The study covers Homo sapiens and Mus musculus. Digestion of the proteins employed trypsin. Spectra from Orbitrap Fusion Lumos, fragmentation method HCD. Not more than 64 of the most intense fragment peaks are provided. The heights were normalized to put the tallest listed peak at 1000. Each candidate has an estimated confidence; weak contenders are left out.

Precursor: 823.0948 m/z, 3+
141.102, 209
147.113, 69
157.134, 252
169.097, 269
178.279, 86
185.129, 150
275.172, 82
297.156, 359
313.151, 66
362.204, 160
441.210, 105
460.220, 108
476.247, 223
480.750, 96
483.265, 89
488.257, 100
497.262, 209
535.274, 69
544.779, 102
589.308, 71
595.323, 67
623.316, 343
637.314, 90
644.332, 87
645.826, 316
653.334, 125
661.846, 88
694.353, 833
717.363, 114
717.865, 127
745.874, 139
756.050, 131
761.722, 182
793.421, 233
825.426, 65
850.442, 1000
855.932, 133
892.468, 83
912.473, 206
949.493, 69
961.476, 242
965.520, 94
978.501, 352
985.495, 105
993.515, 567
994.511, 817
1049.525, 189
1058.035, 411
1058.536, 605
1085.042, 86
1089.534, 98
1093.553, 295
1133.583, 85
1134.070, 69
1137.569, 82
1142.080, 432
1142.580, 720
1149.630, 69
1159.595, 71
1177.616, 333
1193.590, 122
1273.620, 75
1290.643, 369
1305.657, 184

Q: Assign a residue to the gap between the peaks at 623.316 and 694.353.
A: A residue mass of 71.037, that of alanine (A), matches the observed gap of 71.037.

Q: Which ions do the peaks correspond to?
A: 147.113 = y1 +K | 275.172 = y3 +GA | 362.204 = y4 +S | 476.247 = y5 +N | 623.316 = y6 +F | 694.353 = y7 +A | 793.421 = y8 +V | 850.442 = y9 +G | 978.501 = y10 +Q | 1193.590 = y12 +SQ | 1290.643 = y13 +P | 645.826 = y13^2 | 855.932 = y16^2 +RYT | 912.473 = y17^2 +I | 1058.035 = y19^2 +QY | 1093.553 = y20^2 +A | 1142.080 = y21^2 +P | 761.722 = y21^3 | 185.129 = b2 +LA | 961.476 = y10-17 | 480.750 = y10-18^2 | 1089.534 = y11-17 | 544.779 = y11-18^2 | 1273.620 = y13-17 | 637.314 = y13-17^2 | 985.495 = y18-17^2 | 1049.525 = y19-17^2 | 1085.042 = y20-17^2 | 157.134 = a2 | 141.102 = int AP-28 | 169.097 = int AP | 297.156 = int PAQ | 313.151 = int PSQ | 441.210 = int PSQQ | 460.220 = int PAQY | 1058.536 = y19^2 isotope | 1142.580 = y21^2 isotope

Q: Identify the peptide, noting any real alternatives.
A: LAPAQYIRYTPSQQGVAFNSGAK
Estimated probability: 99%